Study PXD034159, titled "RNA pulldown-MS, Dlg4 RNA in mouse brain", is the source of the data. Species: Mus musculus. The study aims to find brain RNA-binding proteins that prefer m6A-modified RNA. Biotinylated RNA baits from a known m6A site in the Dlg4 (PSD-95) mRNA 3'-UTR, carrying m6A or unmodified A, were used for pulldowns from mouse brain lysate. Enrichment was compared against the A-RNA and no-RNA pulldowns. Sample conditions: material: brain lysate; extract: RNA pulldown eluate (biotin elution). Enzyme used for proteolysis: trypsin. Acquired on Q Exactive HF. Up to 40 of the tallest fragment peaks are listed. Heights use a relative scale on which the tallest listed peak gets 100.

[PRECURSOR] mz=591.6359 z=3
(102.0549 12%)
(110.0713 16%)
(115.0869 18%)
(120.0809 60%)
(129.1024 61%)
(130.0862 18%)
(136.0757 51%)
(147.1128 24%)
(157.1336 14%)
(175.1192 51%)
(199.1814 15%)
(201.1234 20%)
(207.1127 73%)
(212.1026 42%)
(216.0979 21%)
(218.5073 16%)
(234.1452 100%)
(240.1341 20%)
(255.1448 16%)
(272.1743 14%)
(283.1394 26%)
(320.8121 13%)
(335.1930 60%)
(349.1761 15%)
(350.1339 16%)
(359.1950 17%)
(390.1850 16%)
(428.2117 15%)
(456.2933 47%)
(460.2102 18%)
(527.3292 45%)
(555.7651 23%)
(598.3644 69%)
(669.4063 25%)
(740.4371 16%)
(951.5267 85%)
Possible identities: {"SFDSASQVPNAAAAAIPR": "99%"}
Calculated mass: 1771.8853 Da | Cleavages seen: 9 of 17 | Species: Mus musculus | Observed mass: 1771.886 Da
Annotation:
951.5267,y10
207.1127,a2
598.3644,y6
120.0809,immonium F
175.1192,y1
456.2933,y4
527.3292,y5
212.1026,internal PN
283.1394,internal PNA
669.4063,y7
216.0979,internal SQ
740.4371,y8
255.1448,y2-NH3
350.1339,b3
272.1743,y2